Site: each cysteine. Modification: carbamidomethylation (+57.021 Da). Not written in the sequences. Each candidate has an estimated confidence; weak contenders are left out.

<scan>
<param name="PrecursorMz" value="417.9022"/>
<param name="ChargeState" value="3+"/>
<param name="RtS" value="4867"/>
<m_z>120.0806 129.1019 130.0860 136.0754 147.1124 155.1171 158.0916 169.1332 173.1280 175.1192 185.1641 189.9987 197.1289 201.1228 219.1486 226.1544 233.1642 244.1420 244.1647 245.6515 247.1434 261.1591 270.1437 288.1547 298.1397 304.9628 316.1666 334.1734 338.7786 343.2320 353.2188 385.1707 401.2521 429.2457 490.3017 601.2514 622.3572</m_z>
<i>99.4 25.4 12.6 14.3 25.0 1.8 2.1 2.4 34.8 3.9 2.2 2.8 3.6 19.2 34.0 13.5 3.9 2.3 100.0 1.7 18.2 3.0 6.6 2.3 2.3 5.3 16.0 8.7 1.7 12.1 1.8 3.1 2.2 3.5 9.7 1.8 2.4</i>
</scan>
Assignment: FVSISDLFVPK (high)
PTMs: none
Calculated monoisotopic mass: 1250.6911 Da
Bonds covered: 6 of 10
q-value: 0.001
Source protein: Rab GDP dissociation inhibitor beta (Gdi2, Q61598)
Protein positions: 380-390
Species: Mus musculus
Precursor neutral mass: 1250.685 Da
Assigned peaks:
120.0806 immonium F
129.1019 y1-H2O
130.0860 y1-NH3
147.1124 y1
169.1332 int(VP-CO)
173.1280 int(SI-CO)
197.1289 int(VP)
201.1228 int(SI)
219.1486 a2
226.1544 y2-H2O
233.1642 int(LF-CO)
244.1647 y2
245.6515 y4^2
247.1434 b2
261.1591 int(LF)
270.1437 int(SIS-H2O)
288.1547 int(SIS)
316.1666 b3-H2O
334.1734 b3
343.2320 y3
429.2457 b4-H2O
490.3017 y4

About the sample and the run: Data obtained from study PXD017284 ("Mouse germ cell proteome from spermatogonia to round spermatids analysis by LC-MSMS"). The sample under study is from Mus musculus. The sample: material: male germ cells; fraction: fraction 5. Protease used: trypsin. The spectra come from Q Exactive HF, and fragmentation was by HCD.